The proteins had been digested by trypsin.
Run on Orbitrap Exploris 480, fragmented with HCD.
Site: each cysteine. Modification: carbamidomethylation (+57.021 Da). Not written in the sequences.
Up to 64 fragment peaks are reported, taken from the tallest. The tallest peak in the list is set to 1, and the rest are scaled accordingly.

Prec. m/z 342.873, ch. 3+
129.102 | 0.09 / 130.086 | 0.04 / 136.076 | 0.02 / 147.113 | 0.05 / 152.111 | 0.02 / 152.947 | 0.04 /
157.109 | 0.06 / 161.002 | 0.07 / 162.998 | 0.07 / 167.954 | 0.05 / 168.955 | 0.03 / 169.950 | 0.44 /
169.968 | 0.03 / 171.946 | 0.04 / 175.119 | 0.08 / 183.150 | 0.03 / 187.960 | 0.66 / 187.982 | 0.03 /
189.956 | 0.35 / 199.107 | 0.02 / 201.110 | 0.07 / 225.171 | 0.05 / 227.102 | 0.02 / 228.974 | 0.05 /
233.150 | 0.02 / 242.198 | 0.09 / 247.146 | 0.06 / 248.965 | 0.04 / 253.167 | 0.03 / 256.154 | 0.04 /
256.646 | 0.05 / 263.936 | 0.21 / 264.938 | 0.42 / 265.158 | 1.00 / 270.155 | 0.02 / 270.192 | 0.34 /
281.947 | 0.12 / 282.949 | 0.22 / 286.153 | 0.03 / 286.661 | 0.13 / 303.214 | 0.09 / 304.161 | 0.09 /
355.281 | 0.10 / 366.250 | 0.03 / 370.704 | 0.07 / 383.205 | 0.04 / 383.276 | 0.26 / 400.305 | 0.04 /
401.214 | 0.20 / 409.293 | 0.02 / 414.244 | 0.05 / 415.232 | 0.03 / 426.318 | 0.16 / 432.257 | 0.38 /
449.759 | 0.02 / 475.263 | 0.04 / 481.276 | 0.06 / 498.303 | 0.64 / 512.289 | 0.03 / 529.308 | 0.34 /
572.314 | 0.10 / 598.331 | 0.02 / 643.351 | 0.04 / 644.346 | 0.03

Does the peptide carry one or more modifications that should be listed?
No.

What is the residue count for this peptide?
It contains 8 residues.

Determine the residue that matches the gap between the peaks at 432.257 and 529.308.
Between the peaks lies a gap of 97.051, matching proline (P), for which the residue mass is 97.053.

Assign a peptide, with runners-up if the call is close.
RLLDPERK
Posterior probability: 99%
Close rivals: nothing close

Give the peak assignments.
147.113 -> y1; 303.214 -> y2; 152.111 -> y2 2+; 432.257 -> y3; 529.308 -> y4; 265.158 -> y4 2+; 270.192 -> b2; 383.276 -> b3; 498.303 -> b4; 129.102 -> y1-H2O; 130.086 -> y1-NH3; 414.244 -> y3-H2O; 415.232 -> y3-NH3; 512.289 -> y4-NH3; 256.154 -> y4-H2O 2+; 256.646 -> y4-NH3 2+; 370.704 -> y6-NH3 2+; 253.167 -> b2-NH3; 366.250 -> b3-NH3; 481.276 -> b4-NH3; 242.198 -> a2; 355.281 -> a3; 199.107 -> int. PE-CO; 227.102 -> int. PE; 286.153 -> int. ER; 383.205 -> int. PER

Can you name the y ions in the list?
y1, y2, y3 and y4.

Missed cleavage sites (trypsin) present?
The peptide has 2, after R1 and R7.

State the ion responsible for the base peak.
You are looking at y4 2+ at m/z 265.158, which corresponds to the last 4 residues (PERK), charge 2+.

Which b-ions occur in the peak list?
b2, b3 and b4.